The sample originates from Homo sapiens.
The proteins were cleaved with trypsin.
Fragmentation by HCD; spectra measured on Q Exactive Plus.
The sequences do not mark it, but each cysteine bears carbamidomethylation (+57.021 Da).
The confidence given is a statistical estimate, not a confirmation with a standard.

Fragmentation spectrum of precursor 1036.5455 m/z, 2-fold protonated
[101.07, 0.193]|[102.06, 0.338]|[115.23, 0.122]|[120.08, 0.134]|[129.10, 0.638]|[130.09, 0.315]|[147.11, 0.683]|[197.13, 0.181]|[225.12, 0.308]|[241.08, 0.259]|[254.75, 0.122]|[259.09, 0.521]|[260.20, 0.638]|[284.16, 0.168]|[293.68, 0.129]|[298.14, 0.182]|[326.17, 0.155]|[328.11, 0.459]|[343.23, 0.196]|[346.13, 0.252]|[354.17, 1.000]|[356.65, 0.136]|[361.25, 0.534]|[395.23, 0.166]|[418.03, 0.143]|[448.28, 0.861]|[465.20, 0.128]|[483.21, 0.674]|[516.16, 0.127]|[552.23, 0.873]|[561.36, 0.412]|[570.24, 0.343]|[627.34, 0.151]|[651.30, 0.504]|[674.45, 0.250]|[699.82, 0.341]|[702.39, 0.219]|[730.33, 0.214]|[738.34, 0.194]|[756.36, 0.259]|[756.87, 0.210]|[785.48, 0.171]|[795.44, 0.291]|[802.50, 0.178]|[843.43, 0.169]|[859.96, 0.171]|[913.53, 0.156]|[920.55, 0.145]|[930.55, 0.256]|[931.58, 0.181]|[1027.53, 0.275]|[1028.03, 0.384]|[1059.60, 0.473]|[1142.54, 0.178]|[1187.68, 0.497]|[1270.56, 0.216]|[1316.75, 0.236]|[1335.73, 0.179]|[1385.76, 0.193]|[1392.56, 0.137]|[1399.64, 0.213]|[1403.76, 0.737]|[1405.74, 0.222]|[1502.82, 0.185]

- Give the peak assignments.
  imm Q: 101.07
imm E: 102.06
y1-H2O: 129.10
y1-NH3: 130.09
y1: 147.11
a2: 197.13
b2: 225.12
int. EE-H2O: 241.08
int. EE: 259.09
y2: 260.20
a3: 326.17
int. EES-H2O: 328.11
y3-H2O: 343.23
int. EES: 346.13
b3: 354.17
y3: 361.25
y4: 448.28
b4-H2O: 465.20
b4: 483.21
b5-H2O: 552.23
y5: 561.36
b5: 570.24
b6-H2O: 651.30
y6: 674.45
b12^2: 699.82
y12^2: 702.39
b7-H2O: 738.34
b7: 756.36
y7-NH3: 785.48
y14^2: 795.44
y7: 802.50
y15^2: 859.96
y8-NH3: 913.53
y8: 930.55
parent-H2O^2: 1027.53
parent-NH3^2: 1028.03
y9: 1059.60
b10: 1142.54
y10: 1187.68
b11: 1270.56
y11: 1316.75
y12-H2O: 1385.76
y12: 1403.76
y13: 1502.82

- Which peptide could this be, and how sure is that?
  (pyro)-QLEESVSEKEQQLLSTLK
Est. probability: 0.99